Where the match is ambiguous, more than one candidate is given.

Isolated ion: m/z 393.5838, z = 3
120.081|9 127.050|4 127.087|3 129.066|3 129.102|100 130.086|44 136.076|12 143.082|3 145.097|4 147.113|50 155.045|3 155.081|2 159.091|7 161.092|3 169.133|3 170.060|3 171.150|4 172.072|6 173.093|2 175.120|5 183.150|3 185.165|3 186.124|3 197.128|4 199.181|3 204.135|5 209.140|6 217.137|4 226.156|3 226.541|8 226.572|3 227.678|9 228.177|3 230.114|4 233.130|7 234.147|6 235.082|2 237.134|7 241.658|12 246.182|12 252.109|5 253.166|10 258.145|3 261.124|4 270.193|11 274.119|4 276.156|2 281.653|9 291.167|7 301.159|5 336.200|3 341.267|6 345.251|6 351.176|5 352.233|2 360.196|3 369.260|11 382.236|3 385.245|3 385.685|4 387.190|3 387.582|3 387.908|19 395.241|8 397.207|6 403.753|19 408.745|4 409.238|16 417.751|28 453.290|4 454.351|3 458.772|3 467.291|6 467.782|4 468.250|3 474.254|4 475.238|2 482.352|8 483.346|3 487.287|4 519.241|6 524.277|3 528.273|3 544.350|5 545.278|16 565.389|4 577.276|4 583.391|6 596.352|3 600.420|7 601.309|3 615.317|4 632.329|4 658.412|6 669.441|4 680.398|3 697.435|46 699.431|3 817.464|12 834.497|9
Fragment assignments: 147.113 (y1); 246.182 (y2); 345.251 (y3); 241.658 (y4^2); 596.352 (y5); 270.193 (b2); 369.260 (b3); 583.391 (b5); 697.435 (b6); 834.497 (b7); 417.751 (b7^2); 467.291 (b8^2); 129.102 (y1-H2O); 130.086 (y1-NH3); 253.166 (b2-NH3); 127.087 (b2-NH3^2); 352.233 (b3-NH3); 565.389 (b5-H2O); 817.464 (b7-NH3); 408.745 (b7-H2O^2); 409.238 (b7-NH3^2); 458.772 (b8-NH3^2); 341.267 (a3); 669.441 (a6); 387.582 (prec-H2O^3); 387.908 (prec-NH3^3); 209.140 (int(HV-CO)); 237.134 (int(HV)); 252.109 (int(NH)); 336.200 (int(HVV)); 351.176 (int(NHV))
Proposed peptide: IRVITNHVVK
Est. probability: 99%
Close rivals: none
Theoretical neutral mass: 1177.7295 Da
Precursor error: +0.0 ppm
Intensity explained: 58%
Bonds covered: 7 of 9
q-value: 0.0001
From protein: Thioredoxin reductase (Ferpe_1185, H9UCN5)
Residues: 209-218
Order not fixed by the main ion series: I1-R2, I4-T5

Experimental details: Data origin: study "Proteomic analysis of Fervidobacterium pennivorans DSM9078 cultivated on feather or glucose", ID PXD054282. Source species: Fervidobacterium pennivorans DSM 9078. Sample conditions: strain: DSM 9078; genome: CP003260. Proteins were cut into peptides with trypsin. Mass spectrometer used: Orbitrap Exploris 480.